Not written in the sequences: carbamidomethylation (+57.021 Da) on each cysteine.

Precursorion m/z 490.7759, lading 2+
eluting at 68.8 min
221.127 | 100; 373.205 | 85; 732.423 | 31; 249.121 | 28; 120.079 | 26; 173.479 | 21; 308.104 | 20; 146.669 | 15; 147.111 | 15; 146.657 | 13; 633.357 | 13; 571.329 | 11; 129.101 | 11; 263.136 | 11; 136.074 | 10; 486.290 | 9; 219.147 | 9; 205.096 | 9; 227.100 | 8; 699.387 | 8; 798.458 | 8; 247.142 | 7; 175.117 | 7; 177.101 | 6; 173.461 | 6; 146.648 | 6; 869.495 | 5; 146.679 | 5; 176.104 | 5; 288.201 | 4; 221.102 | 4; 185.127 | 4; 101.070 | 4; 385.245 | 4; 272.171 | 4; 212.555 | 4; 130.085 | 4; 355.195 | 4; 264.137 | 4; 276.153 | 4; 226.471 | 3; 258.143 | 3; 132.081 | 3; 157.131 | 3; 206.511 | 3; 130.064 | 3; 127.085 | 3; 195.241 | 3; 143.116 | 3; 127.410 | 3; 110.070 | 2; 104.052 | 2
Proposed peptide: TFVFLPEK (confidence 0.99)
Mods: none
Chemical formula: C49H73N9O12
Matched intensity: 61%
Bond coverage: 6 of 7
Measured neutral mass: 979.537 Da
Fragment assignments: {"120.079": "immonium F", "129.101": "y1-H2O+", "130.085": "y1-NH3+", "147.111": "y1+", "219.147": "int FV-CO", "221.127": "a2+", "227.100": "int PE", "247.142": "int FV", "249.121": "b2+", "258.143": "y2-H2O+", "276.153": "y2+", "355.195": "y3-H2O+", "373.205": "y3+", "486.290": "y4+", "633.357": "y5+", "732.423": "y6+"}

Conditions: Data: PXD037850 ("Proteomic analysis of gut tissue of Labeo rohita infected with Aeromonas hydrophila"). Material from Labeo rohita was analysed. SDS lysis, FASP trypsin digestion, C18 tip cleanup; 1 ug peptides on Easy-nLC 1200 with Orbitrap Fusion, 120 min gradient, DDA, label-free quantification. The digest was prepared with trypsin. Note that the data were acquired on Orbitrap Fusion with HCD fragmentation.